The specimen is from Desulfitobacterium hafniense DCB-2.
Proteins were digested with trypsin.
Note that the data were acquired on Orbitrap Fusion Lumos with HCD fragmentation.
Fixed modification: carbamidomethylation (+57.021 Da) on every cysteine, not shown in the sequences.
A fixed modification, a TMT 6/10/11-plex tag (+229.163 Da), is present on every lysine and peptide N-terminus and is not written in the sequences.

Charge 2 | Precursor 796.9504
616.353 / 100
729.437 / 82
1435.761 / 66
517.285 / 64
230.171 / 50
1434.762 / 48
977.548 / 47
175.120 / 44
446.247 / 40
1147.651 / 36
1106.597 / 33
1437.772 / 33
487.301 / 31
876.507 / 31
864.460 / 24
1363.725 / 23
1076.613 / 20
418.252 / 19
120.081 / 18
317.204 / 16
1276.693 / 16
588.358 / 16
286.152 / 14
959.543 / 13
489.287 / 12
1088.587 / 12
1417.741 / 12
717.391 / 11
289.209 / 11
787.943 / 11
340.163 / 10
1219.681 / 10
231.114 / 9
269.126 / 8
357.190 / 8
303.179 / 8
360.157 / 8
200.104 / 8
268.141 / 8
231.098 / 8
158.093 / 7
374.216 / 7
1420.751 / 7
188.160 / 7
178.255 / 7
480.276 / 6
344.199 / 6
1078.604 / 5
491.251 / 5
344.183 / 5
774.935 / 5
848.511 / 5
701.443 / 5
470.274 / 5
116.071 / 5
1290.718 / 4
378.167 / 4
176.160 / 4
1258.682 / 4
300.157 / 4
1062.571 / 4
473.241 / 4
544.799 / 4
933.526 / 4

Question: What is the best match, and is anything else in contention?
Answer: SEAVIFTELAQR
Chance of being right: 99%

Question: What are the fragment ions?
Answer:
  616.353 b4
  729.437 b5
  517.285 b3
  230.171 intact tag
  977.548 b7
  175.120 y1
  446.247 b2
  1147.651 y10
  1106.597 b8
  487.301 y4
  876.507 b6
  864.460 y7
  1076.613 y9
  418.252 a2
  120.081 imm(F)
  317.204 b1
  1276.693 y11
  588.358 a4
  286.152 y2-NH3
  959.543 b7-H2O
  489.287 a3
  1088.587 b8-H2O
  717.391 y6
  289.209 a1
  787.943 prec-H2O^2
  1219.681 b9
  357.190 y3-NH3
  303.179 y2
  360.157 FTE-H2O internal
  200.104 AQ internal
  231.098 TE internal
  158.093 y1-NH3
  374.216 y3
  480.276 y8-H2O^2
  1078.604 a8
  491.251 IFTE internal
  344.183 TEL internal
  848.511 a6
  701.443 a5
  470.274 y4-NH3
  1290.718 b10
  378.167 FTE internal
  1258.682 y11-H2O
  300.157 EAV internal

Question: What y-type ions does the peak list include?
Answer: y1, y2, y3, y4, y6, y7, y9, y10 and y11.

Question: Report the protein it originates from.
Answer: Trimethylamine-N-oxide reductase (Cytochrome c) (Dhaf_4918, B8G0H6), residues 446 to 457.

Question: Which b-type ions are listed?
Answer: b1, b2, b3, b4, b5, b6, b7, b8, b9 and b10.